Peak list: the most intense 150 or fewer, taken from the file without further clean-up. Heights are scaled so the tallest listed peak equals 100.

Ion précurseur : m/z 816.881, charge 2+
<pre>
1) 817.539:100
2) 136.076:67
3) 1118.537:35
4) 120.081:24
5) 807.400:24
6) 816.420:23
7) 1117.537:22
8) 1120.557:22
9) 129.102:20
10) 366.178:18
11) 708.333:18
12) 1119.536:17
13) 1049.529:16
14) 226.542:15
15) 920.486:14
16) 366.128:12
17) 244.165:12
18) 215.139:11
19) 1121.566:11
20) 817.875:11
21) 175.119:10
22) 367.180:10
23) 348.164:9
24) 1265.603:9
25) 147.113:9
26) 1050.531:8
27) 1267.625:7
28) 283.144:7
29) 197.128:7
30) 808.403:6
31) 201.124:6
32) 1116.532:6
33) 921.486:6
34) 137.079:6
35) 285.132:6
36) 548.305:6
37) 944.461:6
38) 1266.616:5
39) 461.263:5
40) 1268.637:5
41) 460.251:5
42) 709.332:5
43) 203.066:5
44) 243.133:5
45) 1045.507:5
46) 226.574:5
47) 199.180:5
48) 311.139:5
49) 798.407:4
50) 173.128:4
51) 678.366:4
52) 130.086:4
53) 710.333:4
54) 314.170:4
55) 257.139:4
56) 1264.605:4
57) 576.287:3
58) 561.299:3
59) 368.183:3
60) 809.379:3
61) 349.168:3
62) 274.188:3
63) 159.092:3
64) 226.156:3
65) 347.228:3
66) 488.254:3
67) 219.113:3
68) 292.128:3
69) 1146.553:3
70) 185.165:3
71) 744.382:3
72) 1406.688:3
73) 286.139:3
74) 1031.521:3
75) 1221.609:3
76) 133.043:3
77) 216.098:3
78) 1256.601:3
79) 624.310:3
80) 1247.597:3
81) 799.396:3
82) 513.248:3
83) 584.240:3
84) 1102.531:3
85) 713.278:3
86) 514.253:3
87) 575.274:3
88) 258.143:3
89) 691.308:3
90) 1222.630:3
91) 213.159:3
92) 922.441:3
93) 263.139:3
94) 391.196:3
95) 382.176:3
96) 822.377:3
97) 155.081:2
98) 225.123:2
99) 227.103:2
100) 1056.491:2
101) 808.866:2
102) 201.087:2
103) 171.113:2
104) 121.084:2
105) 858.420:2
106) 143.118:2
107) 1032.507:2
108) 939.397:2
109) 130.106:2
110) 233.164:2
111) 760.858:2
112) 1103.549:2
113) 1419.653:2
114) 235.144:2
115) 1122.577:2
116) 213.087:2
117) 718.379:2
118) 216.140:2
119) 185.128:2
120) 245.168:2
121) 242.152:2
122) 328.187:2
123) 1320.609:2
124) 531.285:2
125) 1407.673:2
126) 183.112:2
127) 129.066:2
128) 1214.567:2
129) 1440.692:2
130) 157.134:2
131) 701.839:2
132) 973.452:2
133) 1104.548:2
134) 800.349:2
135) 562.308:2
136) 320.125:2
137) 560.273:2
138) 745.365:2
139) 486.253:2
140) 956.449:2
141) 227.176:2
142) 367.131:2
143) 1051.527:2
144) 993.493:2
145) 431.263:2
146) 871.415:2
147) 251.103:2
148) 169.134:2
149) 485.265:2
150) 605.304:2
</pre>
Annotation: 147.113 is y_1, 347.228 is y_3, 548.305 is y_5, 708.333 is y_6, 807.400 is y_7, 920.486 is y_8, 1049.529 is y_9, 1120.557 is y_10, 1267.625 is y_11, 203.066 is b_2, 366.128 is b_3, 584.240 is b_5, 713.278 is b_6, 129.102 is y_1-18, 130.086 is y_1-17, 691.308 is y_6-17, 1031.521 is y_9-18, 1032.507 is y_9-17, 1103.549 is y_10-17, 314.170 is internal-AEL, 382.176 is internal-YFA, 120.081 is Imm-F, 133.043 is Imm-C(cam), 136.076 is Imm-Y, 121.084 is Imm-F isotope, 130.106 is y_1-18 isotope, 137.079 is Imm-Y isotope, 367.131 is b_3 isotope, 709.332 is y_6 isotope, 710.333 is y_6 2nd isotope, 808.403 is y_7 isotope, 921.486 is y_8 isotope, 1050.531 is y_9 isotope, 1051.527 is y_9 2nd isotope, 1104.548 is y_10-17 isotope, 1121.566 is y_10 isotope, 1122.577 is y_10 2nd isotope, 1268.637 is y_11 isotope
Leading candidate: SDYFAELVC[Carbamidomethyl]SNSLK (confidence 0.99)
Matched intensity: 36%
Bond coverage: 10 of 13
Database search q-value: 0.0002
Protein: Methylenetetrahydrofolate--tRNA-(uracil-5-)-methyltransferase TrmFO (trmFO, H9UA67)
Protein positions: 49-62
Order taken from the database: S1-D2, S10-N11, S12-L13

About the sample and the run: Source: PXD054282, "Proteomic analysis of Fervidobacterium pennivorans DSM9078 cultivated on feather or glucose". The biological material was derived from Fervidobacterium pennivorans DSM 9078. Proteins were subjected to digestion with trypsin. Mass spectrometer used: Orbitrap Exploris 480.